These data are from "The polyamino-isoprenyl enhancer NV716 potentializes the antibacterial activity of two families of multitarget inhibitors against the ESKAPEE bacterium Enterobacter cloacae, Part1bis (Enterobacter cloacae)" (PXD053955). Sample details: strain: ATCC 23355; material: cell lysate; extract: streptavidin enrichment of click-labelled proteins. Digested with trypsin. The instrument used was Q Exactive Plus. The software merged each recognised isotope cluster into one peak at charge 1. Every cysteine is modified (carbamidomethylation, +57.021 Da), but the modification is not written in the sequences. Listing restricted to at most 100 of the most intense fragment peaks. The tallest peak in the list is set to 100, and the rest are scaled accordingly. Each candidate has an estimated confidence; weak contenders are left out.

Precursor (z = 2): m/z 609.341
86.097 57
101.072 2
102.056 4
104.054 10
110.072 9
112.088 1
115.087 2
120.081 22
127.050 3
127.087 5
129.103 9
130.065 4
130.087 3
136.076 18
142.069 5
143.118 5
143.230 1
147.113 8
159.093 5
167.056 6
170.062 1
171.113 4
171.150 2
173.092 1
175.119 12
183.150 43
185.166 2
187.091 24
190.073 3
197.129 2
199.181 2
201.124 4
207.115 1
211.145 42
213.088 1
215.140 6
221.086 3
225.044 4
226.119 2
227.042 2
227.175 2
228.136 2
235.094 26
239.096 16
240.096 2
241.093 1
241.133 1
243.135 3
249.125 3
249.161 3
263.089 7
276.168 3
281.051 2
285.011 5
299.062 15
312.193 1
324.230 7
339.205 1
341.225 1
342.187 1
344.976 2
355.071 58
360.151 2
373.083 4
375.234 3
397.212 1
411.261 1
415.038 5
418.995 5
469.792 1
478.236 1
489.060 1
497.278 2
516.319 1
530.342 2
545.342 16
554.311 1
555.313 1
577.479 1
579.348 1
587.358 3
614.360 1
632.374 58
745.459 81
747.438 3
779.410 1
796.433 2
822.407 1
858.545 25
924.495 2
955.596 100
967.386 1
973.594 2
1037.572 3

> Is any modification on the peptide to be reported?
The answer is no.

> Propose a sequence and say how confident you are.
{"MMPLLSGIVTR": 0.99}

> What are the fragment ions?
175.119 y1, 276.168 y2, 375.234 y3, 545.342 y5, 632.374 y6, 745.459 y7, 858.545 y8, 955.596 y9, 263.089 b2, 614.360 y6-H2O, 469.792 y9-NH3²⁺, 235.094 a2, 143.118 internal-GI-CO, 171.113 internal-GI, 183.150 internal-PL-CO, 199.181 internal-LL-CO, 201.124 internal-LS, 211.145 internal-PL, 227.175 internal-LL, 324.230 internal-PLL, 342.187 internal-MPL, 411.261 internal-PLLS, 86.097 L/I immonium, 104.054 M immonium, 112.088 R-NH3 immonium

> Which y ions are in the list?
y1, y2, y3, y5, y6, y7, y8 and y9.

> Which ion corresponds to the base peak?
Peak m/z 955.596 -> y9: the last 9 residues (PLLSGIVTR), charge 1+.

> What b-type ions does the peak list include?
b2.

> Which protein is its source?
Bifunctional glutamine synthetase adenylyltransferase/adenylyl-removing enzyme (glnE, A0ABD0BMD3), residues 527 to 537.